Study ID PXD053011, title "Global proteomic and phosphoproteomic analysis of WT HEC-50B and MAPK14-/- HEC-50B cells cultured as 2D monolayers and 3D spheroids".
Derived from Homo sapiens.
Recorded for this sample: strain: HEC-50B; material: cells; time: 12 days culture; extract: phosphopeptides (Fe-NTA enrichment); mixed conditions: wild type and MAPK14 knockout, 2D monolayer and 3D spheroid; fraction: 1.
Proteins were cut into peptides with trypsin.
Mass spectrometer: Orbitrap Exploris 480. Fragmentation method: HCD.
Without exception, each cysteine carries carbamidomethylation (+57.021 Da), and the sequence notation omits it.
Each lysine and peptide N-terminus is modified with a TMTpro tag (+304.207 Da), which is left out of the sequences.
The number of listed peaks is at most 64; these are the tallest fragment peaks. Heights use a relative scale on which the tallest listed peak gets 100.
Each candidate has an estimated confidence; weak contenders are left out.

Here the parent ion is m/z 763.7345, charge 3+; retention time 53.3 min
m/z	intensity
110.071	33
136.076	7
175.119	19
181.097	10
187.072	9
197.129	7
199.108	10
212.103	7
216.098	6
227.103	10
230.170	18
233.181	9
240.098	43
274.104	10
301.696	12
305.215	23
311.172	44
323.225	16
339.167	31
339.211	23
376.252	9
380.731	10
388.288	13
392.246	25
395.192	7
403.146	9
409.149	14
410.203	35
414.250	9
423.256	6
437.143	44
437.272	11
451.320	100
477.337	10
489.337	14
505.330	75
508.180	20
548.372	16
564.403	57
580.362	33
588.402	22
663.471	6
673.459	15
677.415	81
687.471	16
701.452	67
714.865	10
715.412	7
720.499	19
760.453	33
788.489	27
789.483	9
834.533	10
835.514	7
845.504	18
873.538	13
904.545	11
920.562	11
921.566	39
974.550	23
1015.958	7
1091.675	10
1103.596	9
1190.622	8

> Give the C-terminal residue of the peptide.
Lysine, K.

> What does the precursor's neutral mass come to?
2288.182 Da [(m/z − 1.00728) × 3].

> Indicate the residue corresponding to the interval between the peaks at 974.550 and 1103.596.
The two peaks differ by 129.046; this matches glutamate (E), residue mass 129.043.

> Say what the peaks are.
451.320,y1 +K
580.362,y2 +E
677.415,y3 +P
339.211,y3 2+
392.246,b1 +S
505.330,b2 +L
701.452,b4 +PV
788.489,b5 +S
845.504,b6 +G
974.550,b7 +E
1103.596,b8 +E
1190.622,b9 +S
760.453,y4-H3PO4
380.731,y4-H3PO4 2+
873.538,y5-H3PO4
437.272,y5-H3PO4 2+
477.337,a2
673.459,a4
187.072,GE internal
197.129,PV internal
199.108,PE-CO internal
216.098,SQ internal
227.103,PE internal
274.104,SGE internal
403.146,SGEE internal
305.215,cleaved tag

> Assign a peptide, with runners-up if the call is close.
SLPVSGEESQLT(ph)PEK, 0.99

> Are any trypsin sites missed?
Missed sites: 0.

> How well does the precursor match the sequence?
The deviation from the calculated m/z of 763.7339 is +0.8 ppm.

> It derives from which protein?
A-kinase anchor protein 11 (AKAP11, Q9UKA4), residues 970 to 984.